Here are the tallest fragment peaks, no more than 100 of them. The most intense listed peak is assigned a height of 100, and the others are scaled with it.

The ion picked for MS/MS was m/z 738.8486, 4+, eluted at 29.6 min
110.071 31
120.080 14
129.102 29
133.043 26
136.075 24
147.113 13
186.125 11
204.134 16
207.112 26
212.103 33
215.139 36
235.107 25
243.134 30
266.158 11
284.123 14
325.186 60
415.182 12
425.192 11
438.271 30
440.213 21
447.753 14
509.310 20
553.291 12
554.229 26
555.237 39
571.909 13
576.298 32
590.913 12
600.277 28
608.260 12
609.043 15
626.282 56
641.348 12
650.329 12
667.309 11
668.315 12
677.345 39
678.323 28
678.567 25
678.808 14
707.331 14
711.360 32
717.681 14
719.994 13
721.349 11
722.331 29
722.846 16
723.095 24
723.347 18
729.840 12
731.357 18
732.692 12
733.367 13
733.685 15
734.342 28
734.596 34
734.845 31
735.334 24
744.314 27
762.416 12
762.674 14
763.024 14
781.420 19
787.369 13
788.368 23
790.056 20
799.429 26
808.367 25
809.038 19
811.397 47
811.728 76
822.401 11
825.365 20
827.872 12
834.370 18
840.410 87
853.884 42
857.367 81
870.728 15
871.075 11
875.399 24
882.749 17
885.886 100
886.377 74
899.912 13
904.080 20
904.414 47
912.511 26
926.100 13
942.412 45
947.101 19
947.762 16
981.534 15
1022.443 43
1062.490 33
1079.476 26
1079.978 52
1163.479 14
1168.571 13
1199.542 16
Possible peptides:
- IETWHKPDM(ox)GTVENVHDLDEQTWR | 0.90
Molecular formula: C128H190N36O43S | Precursor error: +4.9 ppm | Share of listed intensity explained: 26% | Bond coverage: 11 of 23 | Precursor neutral mass: 2951.365 Da | Residues whose order the peaks leave open: T3-W4, P7-M9, G10-N14, D17-L18, D19-E20, Q21-R24
Peak labels: 110.071 -> imm. H, 215.139 -> a2, 243.134 -> b2, 600.277 -> y9²⁺, 667.309 -> b5, 719.994 -> y18³⁺, 722.846 -> precursor-CH4SO⁴⁺, 723.095 -> precursor-CH4SO⁴⁺ M+1, 723.347 -> precursor-CH4SO⁴⁺ M+2, 734.342 -> precursor-H2O⁴⁺, 734.596 -> precursor-NH3⁴⁺, 734.845 -> precursor-NH3⁴⁺ M+1, 762.674 -> y19³⁺, 788.368 -> b20³⁺, 808.367 -> y20³⁺, 827.872 -> b14²⁺, 834.370 -> y6, 899.912 -> y15²⁺, 904.080 -> y22³⁺, 904.414 -> y22³⁺ M+1, 947.101 -> y23³⁺, 1022.443 -> y17-NH3²⁺, 1062.490 -> y8, 1079.476 -> y18²⁺, 1079.978 -> y18²⁺ M+1, 1199.542 -> y9

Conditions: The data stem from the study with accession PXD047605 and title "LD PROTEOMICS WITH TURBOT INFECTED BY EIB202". Taxonomy: Scophthalmus maximus. Recorded for this sample: material: liver lipid droplets; time: 48 hours post-injection; treatment: PBS injection (control). The peptides result from digestion with trypsin. The spectra come from Q Exactive HF, and fragmentation was by HCD.